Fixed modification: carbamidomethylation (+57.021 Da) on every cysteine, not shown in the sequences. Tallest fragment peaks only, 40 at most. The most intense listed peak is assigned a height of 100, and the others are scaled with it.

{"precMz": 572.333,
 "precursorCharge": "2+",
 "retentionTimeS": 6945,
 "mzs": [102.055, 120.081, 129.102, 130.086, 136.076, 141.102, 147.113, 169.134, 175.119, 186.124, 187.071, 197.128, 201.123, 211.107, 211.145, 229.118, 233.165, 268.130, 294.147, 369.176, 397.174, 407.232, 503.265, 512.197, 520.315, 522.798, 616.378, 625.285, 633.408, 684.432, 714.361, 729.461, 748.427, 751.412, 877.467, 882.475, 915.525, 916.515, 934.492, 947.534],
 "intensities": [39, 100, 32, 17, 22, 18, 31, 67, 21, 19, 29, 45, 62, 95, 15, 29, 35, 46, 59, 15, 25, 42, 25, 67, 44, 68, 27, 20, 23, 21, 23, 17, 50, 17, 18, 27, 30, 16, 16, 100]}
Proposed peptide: VPPVFSWLAK
Confidence: highly likely
Also possible: n/a
Formula: C58H86N12O12
Theoretical neutral mass: 1142.6488 Da
Share of listed intensity explained: 38%
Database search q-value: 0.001
Matched peaks: F immonium = 120.081 | y1-H2O+ = 129.102 | y1-NH3+ = 130.086 | y1+ = 147.113 | a2+ = 169.134 | b2+ = 197.128 | y2-NH3+ = 201.123 | y9++ = 522.798 | int. PPVFSW = 714.361 | y6+ = 751.412 | y8+ = 947.534

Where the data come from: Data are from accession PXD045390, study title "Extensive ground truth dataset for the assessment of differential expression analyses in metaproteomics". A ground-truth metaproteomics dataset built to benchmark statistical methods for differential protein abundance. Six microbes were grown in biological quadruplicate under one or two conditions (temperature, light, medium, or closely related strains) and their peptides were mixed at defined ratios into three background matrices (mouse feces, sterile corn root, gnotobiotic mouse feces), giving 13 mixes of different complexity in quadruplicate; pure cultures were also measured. Enzyme: trypsin. How were the spectra acquired? On Orbitrap Exploris 480, using HCD.